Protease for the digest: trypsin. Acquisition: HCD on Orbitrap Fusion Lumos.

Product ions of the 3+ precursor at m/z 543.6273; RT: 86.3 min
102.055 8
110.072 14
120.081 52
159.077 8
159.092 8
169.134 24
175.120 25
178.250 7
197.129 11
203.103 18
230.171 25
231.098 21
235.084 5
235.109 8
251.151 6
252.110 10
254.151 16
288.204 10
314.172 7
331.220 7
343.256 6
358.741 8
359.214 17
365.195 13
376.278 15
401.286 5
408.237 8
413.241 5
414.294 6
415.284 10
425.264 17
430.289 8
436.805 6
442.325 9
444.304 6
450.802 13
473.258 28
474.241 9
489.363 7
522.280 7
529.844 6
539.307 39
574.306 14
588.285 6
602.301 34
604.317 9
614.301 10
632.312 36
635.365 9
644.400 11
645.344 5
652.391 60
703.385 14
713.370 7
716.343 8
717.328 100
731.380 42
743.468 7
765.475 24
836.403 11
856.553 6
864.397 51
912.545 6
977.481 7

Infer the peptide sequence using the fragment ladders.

The 3+ precursor at m/z 543.6273 corresponds to a neutral mass of 1627.860 Da.

y series, C-terminal end first, starting from the mass of water plus a proton (19.018):
y1 175.120: +156.102 = R
y2 288.204: +113.084 = L/I
y3 425.264: +137.060 = H
y4 539.307: +114.043 = N
y5 652.391: +113.084 = L/I
y6 765.475: +113.084 = L/I
y7 912.545: +147.070 = F
Delta mass, final y ion to intact peptide (MH+): 716.32 = a gap, not read here

b-ion series, N-terminus onward, starting at 1.007 (a proton):
b1 359.214: +358.207 = E with the terminal +229.16
b2 473.258: +114.044 = N
b3 602.301: +129.043 = E
b4 717.328: +115.027 = maybe D
b5 864.397: +147.069 = F
b6 977.481: +113.084 = L/I

Reading, N- to C-terminus: [TMT6plex]-ENE[115.027 Da]FLLNHLR (unresolved stretches are given as masses). L stands for leucine or isoleucine, which have the same mass.

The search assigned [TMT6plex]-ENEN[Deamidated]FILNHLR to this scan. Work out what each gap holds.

N[Deamidated] accounts for the 115.027 gap (calc. 115.027).
Total: 1627.852 Da calculated, 1627.860 Da from the precursor.

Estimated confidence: 98%
Interpreted peaks: y1+ at 175.12, y2+ at 288.20, y3+ at 425.26, y4+ at 539.31, y5+ at 652.39, y6+ at 765.48, y7+ at 912.55, b1+ at 359.21, b2+ at 473.26, b3+ at 602.30, b4+ at 717.33, b5+ at 864.40, b6+ at 977.48, y3-NH3+ at 408.24, y4-NH3+ at 522.28, y5-NH3+ at 635.37, a1+ at 331.22, a3+ at 574.31, a5+ at 836.40, internal HL at 251.15, internal NH at 252.11, internal LNH at 365.20, imm(E) at 102.06, imm(H) at 110.07, imm(F) at 120.08, whole tag at 230.17